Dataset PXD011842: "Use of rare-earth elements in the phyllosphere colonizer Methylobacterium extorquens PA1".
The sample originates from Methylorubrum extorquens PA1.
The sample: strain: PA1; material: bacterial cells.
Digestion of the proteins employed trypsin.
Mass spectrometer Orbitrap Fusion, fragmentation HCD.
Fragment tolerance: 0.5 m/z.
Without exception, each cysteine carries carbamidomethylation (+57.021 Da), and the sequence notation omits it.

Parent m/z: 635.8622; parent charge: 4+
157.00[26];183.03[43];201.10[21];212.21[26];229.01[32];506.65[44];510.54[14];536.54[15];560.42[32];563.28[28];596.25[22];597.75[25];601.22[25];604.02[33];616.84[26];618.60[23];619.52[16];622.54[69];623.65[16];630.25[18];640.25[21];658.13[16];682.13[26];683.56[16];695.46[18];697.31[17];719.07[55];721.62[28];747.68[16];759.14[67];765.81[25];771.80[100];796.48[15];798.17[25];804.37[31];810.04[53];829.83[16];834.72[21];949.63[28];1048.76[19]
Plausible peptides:
* LDGTAIRVPTPNVSAVDLVFTAKR, firm, 99%
Mods: none
Calculated monoisotopic mass: 2539.4122 Da
Backbone bonds with an ion: 12 of 23
Neutral mass: 2539.420 Da
Peak annotations: 622.54 = y5, 721.62 = y6, 834.72 = y7, 949.63 = y8, 1048.76 = y9, 560.42 = y10++, 604.02 = y11++, 759.14 = y14++, 506.65 = y14+++, 695.46 = y19+++, 719.07 = y20+++, 771.80 = y22+++, 229.01 = b2, 618.60 = b12++, 796.48 = b16++, 201.10 = a2, 623.65 = y5 iso1